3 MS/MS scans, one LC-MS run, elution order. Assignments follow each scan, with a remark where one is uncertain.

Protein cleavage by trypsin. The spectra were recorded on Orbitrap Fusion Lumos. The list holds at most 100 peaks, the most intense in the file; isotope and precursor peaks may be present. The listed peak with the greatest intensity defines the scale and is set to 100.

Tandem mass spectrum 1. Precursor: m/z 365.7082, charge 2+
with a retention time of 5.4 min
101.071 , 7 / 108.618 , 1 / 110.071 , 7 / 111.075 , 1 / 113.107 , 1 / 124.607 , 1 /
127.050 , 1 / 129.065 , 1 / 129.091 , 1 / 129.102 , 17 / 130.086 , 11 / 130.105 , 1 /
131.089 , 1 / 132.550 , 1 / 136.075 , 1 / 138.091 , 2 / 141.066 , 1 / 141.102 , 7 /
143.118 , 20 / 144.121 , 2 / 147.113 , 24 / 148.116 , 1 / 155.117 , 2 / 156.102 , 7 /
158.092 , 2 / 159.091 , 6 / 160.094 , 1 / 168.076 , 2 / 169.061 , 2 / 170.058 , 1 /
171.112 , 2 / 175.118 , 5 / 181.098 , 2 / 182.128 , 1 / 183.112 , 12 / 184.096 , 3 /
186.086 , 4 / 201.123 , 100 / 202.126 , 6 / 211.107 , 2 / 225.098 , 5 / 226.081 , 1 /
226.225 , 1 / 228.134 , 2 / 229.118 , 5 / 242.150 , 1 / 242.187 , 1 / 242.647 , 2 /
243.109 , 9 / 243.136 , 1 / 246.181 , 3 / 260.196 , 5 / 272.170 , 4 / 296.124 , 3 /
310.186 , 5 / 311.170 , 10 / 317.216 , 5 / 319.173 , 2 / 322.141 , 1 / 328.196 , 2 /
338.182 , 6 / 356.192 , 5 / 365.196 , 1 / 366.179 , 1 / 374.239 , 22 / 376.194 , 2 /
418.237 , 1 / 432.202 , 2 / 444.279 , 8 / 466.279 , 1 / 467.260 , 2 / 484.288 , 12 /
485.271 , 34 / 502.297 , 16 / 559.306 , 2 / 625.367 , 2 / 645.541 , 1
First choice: DLQGGIK 85%
Theoretical neutral mass: 729.4021 Da; Backbone bonds with an ion: 5 of 6; Residues whose order the peaks leave open: D1-L2
Fragment assignments: 101.071 (imm(Q)); 129.102 (y1-H2O); 130.086 (y1-NH3); 130.105 (y1-H2O isotope); 131.089 (y1-NH3 isotope); 143.118 (int(GI-CO)); 144.121 (int(GI-CO) isotope); 147.113 (y1); 148.116 (y1 isotope); 158.092 (int(QG-CO)); 171.112 (int(GI)); 186.086 (int(QG)); 201.123 (a2); 202.126 (a2 isotope); 211.107 (b2-H2O); 228.134 (int(GGI)); 229.118 (b2); 242.150 (int(LQ)); 242.187 (y2-H2O); 243.109 (int(QGG)); 243.136 (y5-NH3^2); 260.196 (y2); 317.216 (y3); 356.192 (int(LQGG)); 374.239 (y4); 485.271 (y5-NH3); 502.297 (y5)

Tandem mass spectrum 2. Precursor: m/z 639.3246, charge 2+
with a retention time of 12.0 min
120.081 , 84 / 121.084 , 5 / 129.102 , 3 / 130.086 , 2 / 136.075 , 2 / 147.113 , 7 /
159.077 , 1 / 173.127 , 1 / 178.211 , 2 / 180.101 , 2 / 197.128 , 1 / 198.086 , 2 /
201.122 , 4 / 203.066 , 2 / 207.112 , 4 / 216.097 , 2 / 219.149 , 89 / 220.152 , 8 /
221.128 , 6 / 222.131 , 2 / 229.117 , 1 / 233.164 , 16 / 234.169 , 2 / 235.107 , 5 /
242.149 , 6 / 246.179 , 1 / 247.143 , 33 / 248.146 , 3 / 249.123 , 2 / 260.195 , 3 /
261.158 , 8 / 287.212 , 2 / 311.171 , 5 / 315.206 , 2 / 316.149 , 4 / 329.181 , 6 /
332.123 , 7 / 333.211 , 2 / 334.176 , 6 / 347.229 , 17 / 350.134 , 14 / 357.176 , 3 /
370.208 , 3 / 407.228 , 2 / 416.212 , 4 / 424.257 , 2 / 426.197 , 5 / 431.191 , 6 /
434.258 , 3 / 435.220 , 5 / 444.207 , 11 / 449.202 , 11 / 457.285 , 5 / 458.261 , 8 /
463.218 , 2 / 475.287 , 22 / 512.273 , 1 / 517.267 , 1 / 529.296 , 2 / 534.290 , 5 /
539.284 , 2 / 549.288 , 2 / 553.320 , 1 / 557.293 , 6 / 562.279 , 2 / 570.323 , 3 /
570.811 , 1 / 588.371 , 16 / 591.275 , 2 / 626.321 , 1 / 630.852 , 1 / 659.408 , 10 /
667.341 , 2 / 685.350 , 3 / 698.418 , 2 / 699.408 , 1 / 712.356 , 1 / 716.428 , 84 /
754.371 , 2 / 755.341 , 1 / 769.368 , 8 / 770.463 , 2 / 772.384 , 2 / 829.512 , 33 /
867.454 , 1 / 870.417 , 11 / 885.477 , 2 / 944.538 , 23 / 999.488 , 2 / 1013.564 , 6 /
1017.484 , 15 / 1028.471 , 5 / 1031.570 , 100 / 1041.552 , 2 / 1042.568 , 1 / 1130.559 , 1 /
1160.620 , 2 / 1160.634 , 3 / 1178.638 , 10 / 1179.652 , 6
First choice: unidentified

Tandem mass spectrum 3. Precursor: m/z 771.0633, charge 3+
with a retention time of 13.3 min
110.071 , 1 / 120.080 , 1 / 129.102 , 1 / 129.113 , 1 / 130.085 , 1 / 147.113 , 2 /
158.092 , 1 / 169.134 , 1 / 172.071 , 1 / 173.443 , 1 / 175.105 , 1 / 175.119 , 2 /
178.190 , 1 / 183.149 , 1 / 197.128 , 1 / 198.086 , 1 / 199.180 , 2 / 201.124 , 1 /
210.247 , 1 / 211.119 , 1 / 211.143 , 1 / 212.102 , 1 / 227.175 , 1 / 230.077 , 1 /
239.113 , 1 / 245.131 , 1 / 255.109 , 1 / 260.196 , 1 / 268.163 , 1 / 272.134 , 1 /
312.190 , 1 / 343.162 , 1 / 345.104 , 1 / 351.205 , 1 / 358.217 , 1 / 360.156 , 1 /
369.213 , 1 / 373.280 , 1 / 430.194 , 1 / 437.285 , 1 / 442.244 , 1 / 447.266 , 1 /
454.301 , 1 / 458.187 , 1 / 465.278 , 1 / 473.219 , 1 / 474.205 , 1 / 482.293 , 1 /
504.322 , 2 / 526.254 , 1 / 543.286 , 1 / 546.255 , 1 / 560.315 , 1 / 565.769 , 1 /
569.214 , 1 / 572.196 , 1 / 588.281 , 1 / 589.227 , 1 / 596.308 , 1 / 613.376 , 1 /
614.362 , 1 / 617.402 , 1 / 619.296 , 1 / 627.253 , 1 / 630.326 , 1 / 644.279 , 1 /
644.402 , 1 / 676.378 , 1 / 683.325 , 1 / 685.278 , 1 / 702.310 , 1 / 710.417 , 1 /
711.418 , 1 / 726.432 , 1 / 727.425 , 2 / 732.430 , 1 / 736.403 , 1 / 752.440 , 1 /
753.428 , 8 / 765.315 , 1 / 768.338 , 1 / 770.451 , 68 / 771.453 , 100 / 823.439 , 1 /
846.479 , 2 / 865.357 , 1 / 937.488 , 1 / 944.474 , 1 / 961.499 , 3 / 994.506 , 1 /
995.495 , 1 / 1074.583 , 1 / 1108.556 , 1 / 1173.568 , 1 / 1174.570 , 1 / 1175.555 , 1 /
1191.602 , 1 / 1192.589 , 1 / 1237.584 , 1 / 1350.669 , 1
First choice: no peptide assigned